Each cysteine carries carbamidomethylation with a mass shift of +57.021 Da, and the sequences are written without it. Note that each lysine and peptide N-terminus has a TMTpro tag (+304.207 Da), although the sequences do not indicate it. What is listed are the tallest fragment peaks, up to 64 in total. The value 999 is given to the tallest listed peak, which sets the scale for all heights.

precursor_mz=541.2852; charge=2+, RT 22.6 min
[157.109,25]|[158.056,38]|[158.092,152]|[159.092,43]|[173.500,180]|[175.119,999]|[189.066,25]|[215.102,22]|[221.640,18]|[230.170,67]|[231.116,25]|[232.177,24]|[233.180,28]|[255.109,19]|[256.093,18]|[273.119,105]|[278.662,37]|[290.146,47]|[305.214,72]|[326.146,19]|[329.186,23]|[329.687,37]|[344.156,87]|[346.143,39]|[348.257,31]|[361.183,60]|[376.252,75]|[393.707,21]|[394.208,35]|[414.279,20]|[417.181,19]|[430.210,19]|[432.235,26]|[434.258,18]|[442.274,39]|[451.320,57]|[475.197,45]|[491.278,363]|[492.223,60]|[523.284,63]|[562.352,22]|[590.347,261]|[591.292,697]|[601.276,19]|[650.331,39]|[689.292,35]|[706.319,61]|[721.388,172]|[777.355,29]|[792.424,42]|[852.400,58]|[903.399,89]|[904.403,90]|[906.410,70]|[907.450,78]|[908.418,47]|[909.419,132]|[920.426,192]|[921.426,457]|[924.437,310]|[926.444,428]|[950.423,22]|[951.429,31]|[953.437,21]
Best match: ADVMADR, 0.99
Modifications: only the fixed ones
Chemical formula: C38[13C]7H77N11[15N]2O15S
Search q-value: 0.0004
Organism: Rattus norvegicus
Neutral mass: 1080.556 Da
Identified fragments: 175.119 y1; 591.292 y5; 491.278 b2; 590.347 b3; 721.388 b4; 158.092 y1-NH3; 273.119 y2-NH3; 344.156 y3-NH3; 907.450 b6; 376.252 b1; 305.214 cleaved tag; 706.319 y6; 492.223 y4; 361.183 y3; 290.146 y2; 475.197 y4-NH3; 792.424 b5; 346.143 int. DVM; 689.292 y6-NH3; 348.257 a1; 157.109 y1-H2O; 231.116 int. VM; 562.352 a3; 215.102 int. DV; 417.181 int. DVMA

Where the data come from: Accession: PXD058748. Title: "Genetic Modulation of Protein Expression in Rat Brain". The specimen is from Rattus norvegicus. Sample conditions: material: whole brain. Enzyme: trypsin. Mass spectrometer: Orbitrap Fusion. Fragmentation method: HCD.